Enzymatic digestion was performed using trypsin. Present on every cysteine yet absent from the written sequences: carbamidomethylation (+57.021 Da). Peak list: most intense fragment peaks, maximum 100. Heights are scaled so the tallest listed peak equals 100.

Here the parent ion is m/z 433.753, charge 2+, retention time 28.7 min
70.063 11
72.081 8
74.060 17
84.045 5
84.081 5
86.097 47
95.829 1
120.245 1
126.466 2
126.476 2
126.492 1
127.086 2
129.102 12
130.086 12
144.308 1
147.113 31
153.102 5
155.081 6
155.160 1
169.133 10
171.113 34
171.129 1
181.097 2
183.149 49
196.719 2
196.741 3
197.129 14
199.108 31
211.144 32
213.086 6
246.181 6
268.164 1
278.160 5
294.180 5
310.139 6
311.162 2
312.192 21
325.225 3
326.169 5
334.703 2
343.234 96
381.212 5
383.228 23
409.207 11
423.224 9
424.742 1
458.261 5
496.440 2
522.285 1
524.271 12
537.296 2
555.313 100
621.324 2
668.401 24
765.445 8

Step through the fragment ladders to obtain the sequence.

The precursor ion (m/z 433.753, charge 2+) has a neutral mass of 865.491 Da.

Beginning at water plus a proton (19.018), read the y ions from the C-terminus:
y1 147.113: +128.095 = K
y2 246.181: +99.068 = V
y3 343.234: +97.053 = P
y4 458.261: +115.027 = D
y5 555.313: +97.052 = P
y6 668.401: +113.088 = L/I
y7 765.445: +97.044 = P
Intact peptide (MH+) less the final y ion: 101.05 = T

b series | from N-terminus | start H+ (1.007):
b2 199.108: +198.101 = a gap, perhaps P + T
b3 312.192: +113.084 = L/I
b5 524.271: +212.079 = a gap, perhaps D + P
b6 621.324: +97.053 = P
Delta (MH+ - H2O - last b): 227.16 = a gap, perhaps K + V

The match is TPLPDPVK (calculated mass 865.491 Da). The masses do not tell L from I, so that choice is not read from the ladders.

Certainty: 0.99
Explained peaks: y1 +K = 147.113, y2 +V = 246.181, y3 +P = 343.234, y4 +D = 458.261, y5 +P = 555.313, y5^2 = 278.160, y6 +L = 668.401, y6^2 = 334.703, y7 +P = 765.445, y7^2 = 383.228, b2 +TP = 199.108, b3 +L = 312.192, b5 +PD = 524.271, b6 +P = 621.324, y1-H2O = 129.102, y1-NH3 = 130.086, y3-H2O = 325.225, b2-H2O = 181.097, b3-H2O = 294.180, a1 = 74.060, a2 = 171.113, internal PV-CO = 169.133, internal PL-CO = 183.149, internal PV = 197.129, internal PL = 211.144, internal PD = 213.086, internal PDP = 310.139, internal LPD = 326.169, internal PDPV = 409.207, internal PLPD = 423.224, imm(P) = 70.063, imm(V) = 72.081, imm(K-NH3) = 84.081, imm(L/I) = 86.097